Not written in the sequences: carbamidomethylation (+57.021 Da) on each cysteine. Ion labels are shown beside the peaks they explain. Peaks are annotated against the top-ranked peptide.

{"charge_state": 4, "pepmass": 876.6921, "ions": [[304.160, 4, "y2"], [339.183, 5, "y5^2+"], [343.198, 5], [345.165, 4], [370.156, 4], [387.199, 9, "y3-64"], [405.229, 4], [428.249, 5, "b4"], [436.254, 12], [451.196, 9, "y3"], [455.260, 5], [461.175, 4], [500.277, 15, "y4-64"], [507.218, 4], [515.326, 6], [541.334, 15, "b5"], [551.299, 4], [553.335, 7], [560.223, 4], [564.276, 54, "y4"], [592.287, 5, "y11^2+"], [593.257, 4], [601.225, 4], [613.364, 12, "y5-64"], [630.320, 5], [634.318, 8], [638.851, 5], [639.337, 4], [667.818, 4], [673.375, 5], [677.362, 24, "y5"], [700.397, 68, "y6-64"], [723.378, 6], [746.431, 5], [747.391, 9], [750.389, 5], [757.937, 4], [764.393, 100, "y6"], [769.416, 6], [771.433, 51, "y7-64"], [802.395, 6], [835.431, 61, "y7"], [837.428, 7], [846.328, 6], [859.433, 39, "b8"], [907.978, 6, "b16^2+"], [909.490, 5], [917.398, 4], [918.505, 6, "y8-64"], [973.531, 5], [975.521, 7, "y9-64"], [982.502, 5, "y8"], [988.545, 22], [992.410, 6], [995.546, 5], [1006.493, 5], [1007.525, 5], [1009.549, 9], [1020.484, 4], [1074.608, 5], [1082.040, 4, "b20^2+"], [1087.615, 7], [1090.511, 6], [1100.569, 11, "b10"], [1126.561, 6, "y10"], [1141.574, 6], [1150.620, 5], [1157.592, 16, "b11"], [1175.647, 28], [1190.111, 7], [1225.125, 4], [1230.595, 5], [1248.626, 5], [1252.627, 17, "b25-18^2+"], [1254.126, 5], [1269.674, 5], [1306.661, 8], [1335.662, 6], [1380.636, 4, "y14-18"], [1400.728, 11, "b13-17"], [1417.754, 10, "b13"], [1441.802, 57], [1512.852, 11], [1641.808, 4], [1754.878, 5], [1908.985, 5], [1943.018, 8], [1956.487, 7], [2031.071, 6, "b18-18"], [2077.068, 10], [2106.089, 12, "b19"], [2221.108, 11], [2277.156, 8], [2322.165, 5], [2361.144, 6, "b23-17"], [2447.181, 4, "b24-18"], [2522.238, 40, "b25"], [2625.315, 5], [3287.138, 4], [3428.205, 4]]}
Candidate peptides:
- KLADLCTGLQGFLIFHSFGGGTGSGFASLLM(+15.99)ER (prob. 99%)
Modifications: oxidation on M31; Formula: C157H243N41O46S2; Theoretical neutral mass: 3502.7377 Da; Share of listed intensity explained: 58%; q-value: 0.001; Protein: Tubulin alpha-3 chain (Tuba3a, P05214); Organism: Mus musculus; Precursor neutral mass: 3502.739 Da; Order not fixed by the main ion series: K1-D4, C6-G8, L9-Q10, F12-L13, I14-H16, S17-G19, G21-T22, S24-G25, E32-R33

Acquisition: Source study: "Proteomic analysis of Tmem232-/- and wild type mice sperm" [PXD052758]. Sample from Mus musculus. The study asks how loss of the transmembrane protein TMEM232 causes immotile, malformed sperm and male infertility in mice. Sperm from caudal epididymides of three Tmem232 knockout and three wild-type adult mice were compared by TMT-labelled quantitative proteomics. Sample conditions: material: sperm from caudal epididymis; time: 8 weeks old; multiplexed genotypes: Tmem232 knockout and wild type. Cleaved with trypsin. MS instrument: timsTOF Pro. The peak lists were processed by MaxQuant, which moves fragments of known charge to their 1+ m/z.